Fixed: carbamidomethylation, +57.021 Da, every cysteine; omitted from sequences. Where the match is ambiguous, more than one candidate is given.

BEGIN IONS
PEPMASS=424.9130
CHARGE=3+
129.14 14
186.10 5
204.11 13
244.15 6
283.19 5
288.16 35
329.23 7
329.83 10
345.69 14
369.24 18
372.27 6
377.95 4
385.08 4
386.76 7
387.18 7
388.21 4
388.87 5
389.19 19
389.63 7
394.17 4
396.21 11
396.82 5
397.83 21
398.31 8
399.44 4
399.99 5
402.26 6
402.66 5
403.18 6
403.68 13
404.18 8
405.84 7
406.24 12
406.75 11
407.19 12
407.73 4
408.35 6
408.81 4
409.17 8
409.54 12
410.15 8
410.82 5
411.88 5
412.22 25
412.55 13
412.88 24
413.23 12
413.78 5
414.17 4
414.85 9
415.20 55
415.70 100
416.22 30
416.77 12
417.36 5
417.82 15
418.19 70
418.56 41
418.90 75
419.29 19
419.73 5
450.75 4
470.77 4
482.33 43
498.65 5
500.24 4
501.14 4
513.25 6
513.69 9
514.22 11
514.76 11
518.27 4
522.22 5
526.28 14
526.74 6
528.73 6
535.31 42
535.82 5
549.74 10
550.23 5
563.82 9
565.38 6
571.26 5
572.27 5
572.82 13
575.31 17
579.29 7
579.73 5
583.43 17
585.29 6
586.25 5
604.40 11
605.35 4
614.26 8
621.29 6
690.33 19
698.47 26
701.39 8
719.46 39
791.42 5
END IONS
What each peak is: 204.11 = y2, 518.27 = y5, 575.31 = y6, 288.16 = y6(2+), 690.33 = y7, 345.69 = y7(2+), 791.42 = y8, 396.21 = y8(2+), 369.24 = b3, 482.33 = b4, 583.43 = b5, 698.47 = b6, 406.75 = b8(2+), 470.77 = b9(2+), 535.31 = b10(2+), 563.82 = b11(2+), 565.38 = b5-H2O, 397.83 = b8-H2O(2+), 526.28 = b10-H2O(2+), 129.14 = a1 or y1-H2O, 418.90 = prec-H2O(3+)
Leading candidate: RVLLTDGGKEGK
How sure: very high
Also possible: -
Mass error: -2.0 ppm | Intensity explained: 32% | Residues the ladder does not order: R1-L3

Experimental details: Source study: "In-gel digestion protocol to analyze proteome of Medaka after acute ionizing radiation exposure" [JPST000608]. Chloroform/methanol/water homogenization, SDS-PAGE, each lane cut into 10 sections, in-gel DTT/iodoacetamide reduction-alkylation and trypsin digestion; nanoLC C18 PepMap 90 min gradient, Orbitrap Fusion, ion-trap CID MS2 top-speed. The proteins were cleaved with trypsin. Fragment tolerance: 0.5 m/z.